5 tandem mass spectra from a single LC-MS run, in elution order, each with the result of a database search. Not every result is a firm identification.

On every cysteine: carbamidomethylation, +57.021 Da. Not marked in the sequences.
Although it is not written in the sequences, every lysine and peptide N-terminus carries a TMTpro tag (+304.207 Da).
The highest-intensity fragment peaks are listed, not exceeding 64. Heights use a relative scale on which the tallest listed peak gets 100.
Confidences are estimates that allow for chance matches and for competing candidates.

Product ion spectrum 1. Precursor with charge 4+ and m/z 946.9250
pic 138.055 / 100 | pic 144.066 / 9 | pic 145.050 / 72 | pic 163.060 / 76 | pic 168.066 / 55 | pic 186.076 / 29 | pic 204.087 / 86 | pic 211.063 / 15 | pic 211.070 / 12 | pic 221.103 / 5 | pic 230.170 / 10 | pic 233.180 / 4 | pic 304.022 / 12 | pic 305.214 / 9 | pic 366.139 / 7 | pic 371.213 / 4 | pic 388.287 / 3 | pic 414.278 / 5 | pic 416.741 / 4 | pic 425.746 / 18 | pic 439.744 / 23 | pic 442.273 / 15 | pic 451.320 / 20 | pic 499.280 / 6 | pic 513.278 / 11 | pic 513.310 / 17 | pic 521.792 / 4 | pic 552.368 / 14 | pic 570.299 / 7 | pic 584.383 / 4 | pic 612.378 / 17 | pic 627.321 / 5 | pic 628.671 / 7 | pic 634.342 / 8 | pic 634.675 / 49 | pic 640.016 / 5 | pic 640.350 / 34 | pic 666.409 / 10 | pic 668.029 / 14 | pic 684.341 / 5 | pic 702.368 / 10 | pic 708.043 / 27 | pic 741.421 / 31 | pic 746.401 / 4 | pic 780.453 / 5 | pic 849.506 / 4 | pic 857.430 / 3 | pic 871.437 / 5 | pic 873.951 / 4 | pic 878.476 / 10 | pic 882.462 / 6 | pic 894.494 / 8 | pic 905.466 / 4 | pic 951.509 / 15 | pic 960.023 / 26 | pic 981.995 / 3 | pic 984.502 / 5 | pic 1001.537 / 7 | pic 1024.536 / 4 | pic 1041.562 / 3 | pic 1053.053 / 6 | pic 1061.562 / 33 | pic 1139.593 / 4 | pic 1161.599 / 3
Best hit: HAVEHFNN[Glycan:HexNAc2Hex9]NTK as its M+1 isotope - probable, 90%
Backbone bonds with an ion: 10 of 10
Explained peaks:
138.06,HexNAc fragment oxonium
144.07,HexNAc fragment oxonium
168.07,HexNAc-2H2O oxonium
186.08,HexNAc-H2O oxonium
204.09,HexNAc oxonium
305.21,whole tag
366.14,HexHexNAc oxonium
371.21,b4^2
414.28,a1
439.74,b5^2
442.27,b1
451.32,y1
513.28,b6^2
513.31,b2
552.37,y2
570.30,b7^2
584.38,a3
612.38,b3
627.32,b8^2
640.35,Y0^3
666.41,y3
684.34,b9^2
708.04,Y1^3
741.42,b4
780.45,y4
878.48,b5
894.49,y5
960.02,Y0^2
1024.54,y6-17
1041.56,y6
1061.56,Y1^2
1139.59,b7
1161.60,y7-17

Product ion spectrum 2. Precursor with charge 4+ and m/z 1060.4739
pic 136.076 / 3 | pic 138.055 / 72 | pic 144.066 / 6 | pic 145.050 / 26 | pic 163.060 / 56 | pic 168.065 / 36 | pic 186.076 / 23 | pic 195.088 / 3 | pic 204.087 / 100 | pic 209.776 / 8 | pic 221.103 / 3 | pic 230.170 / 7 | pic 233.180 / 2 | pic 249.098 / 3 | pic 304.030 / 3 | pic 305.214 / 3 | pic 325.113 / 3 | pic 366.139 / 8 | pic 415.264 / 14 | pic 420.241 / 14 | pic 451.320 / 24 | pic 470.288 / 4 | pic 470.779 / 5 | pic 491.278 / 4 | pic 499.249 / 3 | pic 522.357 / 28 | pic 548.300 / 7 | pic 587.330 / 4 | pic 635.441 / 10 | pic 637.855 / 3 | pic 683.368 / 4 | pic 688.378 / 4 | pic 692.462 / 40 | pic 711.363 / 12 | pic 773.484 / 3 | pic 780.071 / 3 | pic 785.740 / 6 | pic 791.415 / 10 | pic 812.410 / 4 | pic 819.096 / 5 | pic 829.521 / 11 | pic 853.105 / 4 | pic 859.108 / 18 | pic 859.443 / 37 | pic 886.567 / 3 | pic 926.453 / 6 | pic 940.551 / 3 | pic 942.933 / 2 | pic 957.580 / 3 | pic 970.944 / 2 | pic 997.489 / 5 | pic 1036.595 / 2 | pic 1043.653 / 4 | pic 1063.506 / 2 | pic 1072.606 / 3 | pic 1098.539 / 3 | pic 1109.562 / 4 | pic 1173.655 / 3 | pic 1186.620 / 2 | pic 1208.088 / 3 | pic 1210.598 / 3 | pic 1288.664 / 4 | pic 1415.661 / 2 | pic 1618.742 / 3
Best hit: DAGYTN[Glycan:HexNAc2Hex9]ATTTDQHGLAK as its M+2 isotope - probable, 90%
Backbone bonds with an ion: 16 of 16
Explained peaks:
136.08,Imm-Y
138.06,HexNAc fragment oxonium
144.07,HexNAc fragment oxonium
168.07,HexNAc-2H2O oxonium
186.08,HexNAc-H2O oxonium
195.09,internal HG
204.09,HexNAc oxonium
305.21,whole tag
366.14,HexHexNAc oxonium
415.26,y5^2
420.24,b1
451.32,y1
470.78,y6-17^2
491.28,b2
522.36,y2
548.30,b3
587.33,y8^2
635.44,y3
637.86,y9^2
683.37,a4
688.38,y10^2
692.46,y4
711.36,b4
791.42,Y0^3
812.41,b5
829.52,y5
859.11,Y1^3
859.44,Y1^3 M+1
926.45,b6
940.55,y6-17
957.58,y6
997.49,b7
1072.61,y7
1098.54,b8
1173.66,y8
1186.62,Y0^2
1415.66,b11

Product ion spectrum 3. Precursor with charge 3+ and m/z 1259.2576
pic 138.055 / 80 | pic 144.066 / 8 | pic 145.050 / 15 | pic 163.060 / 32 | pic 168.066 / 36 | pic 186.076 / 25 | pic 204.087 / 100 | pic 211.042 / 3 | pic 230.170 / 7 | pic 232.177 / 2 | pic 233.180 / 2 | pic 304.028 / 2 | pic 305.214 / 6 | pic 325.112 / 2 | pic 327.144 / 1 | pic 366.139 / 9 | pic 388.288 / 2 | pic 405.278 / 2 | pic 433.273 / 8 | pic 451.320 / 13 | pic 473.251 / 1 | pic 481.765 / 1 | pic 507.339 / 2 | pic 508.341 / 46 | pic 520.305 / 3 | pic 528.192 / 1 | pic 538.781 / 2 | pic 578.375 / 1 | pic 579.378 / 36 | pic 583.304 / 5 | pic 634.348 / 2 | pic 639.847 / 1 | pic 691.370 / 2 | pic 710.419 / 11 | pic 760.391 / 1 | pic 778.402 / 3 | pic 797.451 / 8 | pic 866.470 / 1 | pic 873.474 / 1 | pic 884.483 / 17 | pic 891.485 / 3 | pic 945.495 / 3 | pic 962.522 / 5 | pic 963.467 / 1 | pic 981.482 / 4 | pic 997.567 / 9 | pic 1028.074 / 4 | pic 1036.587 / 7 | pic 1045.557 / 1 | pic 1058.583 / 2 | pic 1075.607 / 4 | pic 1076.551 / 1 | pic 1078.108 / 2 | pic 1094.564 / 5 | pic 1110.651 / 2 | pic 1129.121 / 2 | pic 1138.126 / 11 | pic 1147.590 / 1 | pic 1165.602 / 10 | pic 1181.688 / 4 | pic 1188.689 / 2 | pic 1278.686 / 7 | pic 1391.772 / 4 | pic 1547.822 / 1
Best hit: QSN[Glycan:HexNAc2Hex8]GSIAIISSMAGK as its M+1 isotope - probable, 90%
Backbone bonds with an ion: 14 of 14
Explained peaks:
138.06,HexNAc fragment oxonium
144.07,HexNAc fragment oxonium
168.07,HexNAc-2H2O oxonium
186.08,HexNAc-H2O oxonium
204.09,HexNAc oxonium
305.21,whole tag
366.14,HexHexNAc oxonium
405.28,a1
433.27,b1
451.32,y1
508.34,y2
520.31,b2
528.19,Hex2HexNAc oxonium
579.38,y3
634.35,b3
691.37,b4
710.42,y4
760.39,b5-18
778.40,b5
797.45,y5
866.47,y6-18
873.47,b6-18
884.48,y6
891.49,b6
945.50,b7-17
962.52,b7
997.57,y7
1036.59,Y0^2
1058.58,b8-17
1075.61,b8
1110.65,y8
1138.13,Y1^2
1181.69,y9
1188.69,b9

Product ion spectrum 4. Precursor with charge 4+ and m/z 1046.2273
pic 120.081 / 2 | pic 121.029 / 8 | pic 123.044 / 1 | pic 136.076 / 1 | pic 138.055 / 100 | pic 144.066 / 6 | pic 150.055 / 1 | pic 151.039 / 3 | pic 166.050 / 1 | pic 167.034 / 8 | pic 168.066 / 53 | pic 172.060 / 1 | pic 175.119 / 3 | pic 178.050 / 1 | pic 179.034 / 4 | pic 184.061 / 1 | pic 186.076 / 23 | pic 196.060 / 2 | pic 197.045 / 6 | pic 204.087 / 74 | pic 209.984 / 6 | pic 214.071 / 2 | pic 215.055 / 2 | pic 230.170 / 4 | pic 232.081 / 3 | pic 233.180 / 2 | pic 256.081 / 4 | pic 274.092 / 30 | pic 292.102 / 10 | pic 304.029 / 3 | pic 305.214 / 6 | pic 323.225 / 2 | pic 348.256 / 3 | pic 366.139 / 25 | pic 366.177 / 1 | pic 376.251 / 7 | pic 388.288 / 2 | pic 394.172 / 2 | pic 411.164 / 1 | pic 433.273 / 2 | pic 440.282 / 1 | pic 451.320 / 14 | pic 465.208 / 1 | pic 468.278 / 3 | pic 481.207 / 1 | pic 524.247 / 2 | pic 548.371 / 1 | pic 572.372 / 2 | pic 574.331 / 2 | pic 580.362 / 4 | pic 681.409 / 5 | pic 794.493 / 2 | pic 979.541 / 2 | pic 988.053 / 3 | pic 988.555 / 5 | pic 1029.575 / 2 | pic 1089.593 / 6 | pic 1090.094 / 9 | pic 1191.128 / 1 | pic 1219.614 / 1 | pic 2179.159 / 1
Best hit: YLN[Glycan:HexNAc4Hex5NeuAc2]ETQQLTEK as its M+2 isotope - probable, 90%
Backbone bonds with an ion: 5 of 10
Explained peaks:
136.08,Imm-Y
138.06,HexNAc fragment oxonium
144.07,HexNAc fragment oxonium
168.07,HexNAc-2H2O oxonium
186.08,HexNAc-H2O oxonium
204.09,HexNAc oxonium
274.09,NeuAc-H2O oxonium
292.10,NeuAc oxonium
305.21,whole tag
366.14,HexHexNAc oxonium
440.28,a1
451.32,y1
468.28,b1
580.36,y2
681.41,y3
794.49,y4
988.05,Y0^2
988.56,Y0^2 M+1
1089.59,Y1^2
1090.09,Y1^2 M+1
1191.13,Y2^2

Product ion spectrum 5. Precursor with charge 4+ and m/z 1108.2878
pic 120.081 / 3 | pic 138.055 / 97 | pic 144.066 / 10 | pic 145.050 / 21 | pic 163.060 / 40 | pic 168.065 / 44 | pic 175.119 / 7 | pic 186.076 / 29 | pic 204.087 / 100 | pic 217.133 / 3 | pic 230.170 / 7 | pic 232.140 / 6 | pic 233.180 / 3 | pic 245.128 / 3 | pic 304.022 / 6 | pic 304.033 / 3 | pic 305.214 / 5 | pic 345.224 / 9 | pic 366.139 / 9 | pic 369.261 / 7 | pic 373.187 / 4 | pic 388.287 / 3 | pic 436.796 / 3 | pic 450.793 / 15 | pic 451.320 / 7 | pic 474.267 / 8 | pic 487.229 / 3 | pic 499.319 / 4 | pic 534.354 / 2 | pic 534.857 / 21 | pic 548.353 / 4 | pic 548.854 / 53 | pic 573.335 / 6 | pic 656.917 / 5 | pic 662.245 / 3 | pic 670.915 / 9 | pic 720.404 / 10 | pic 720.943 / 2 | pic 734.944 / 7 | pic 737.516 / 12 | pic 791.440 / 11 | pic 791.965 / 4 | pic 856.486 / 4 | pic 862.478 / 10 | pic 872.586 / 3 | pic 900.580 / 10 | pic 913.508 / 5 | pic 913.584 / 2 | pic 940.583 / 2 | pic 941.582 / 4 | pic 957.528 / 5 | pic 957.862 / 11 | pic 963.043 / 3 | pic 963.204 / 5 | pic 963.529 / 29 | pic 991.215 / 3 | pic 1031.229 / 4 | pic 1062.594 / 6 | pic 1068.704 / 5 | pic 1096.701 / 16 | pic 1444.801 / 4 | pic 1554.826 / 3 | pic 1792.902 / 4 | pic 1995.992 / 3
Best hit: unidentified

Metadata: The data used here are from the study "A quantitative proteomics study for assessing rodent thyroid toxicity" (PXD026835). The biological material was derived from Rattus norvegicus. Tissue lysed in RIPA buffer with inhibitors; SP3 digestion with trypsin; TMTpro 16-plex labelling; two fractions; nano-LC (UltiMate 3000, NanoMate ESI) on Q Exactive HF, top-15 data-dependent acquisition. Experimental condition: strain: Wistar (RjHan:WI), male; material: liver; fraction: 2. The protease used was trypsin. Acquired on Q Exactive HF with HCD.